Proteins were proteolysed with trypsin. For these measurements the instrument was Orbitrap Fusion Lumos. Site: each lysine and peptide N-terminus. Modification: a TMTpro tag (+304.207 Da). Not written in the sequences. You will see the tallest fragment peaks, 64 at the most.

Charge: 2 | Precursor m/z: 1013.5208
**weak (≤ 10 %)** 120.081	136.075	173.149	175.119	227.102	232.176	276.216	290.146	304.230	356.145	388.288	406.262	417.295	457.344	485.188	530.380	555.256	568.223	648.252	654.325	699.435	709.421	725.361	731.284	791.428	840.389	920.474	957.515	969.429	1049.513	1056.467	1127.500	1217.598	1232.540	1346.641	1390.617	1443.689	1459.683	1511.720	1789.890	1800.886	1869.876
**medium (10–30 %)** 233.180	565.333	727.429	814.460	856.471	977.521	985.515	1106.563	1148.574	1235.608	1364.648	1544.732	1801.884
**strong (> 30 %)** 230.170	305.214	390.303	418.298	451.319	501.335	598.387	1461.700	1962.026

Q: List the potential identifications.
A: {"IM[Oxidation]PEEEYSEFK": "secure, 99%"}

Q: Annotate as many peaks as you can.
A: b1 418.298; a1 390.303; whole tag 305.214; y1 451.319; b2-CH4SO 501.335; y2 598.387; y9 1461.700; b2 565.333; y4 814.460; y3 727.429; y10-CH4SO 1544.732; y5 977.521; y8 1364.648; y7 1235.608; b6-CH4SO 985.515; b5-CH4SO 856.471; y6 1106.563; b7-CH4SO 1148.574; internal PEEE 485.188; internal PE 227.102; b6 1049.513; internal PEE 356.145; y8-H2O 1346.641; y9-H2O 1443.689; imm Y 136.075; y3-H2O 709.421; y7-H2O 1217.598; b10-CH4SO 1511.720; b4 791.428; internal PEEEY 648.252; imm F 120.081; b5 920.474

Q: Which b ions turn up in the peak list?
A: b1, b2, b4, b5 and b6.

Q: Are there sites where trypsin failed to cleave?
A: No site was missed.

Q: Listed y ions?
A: y1, y2, y3, y4, y5, y6, y7, y8 and y9.

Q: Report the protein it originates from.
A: Ras GTPase-activating protein 1 (Rasa1, E9PYG6), residues 708 to 718.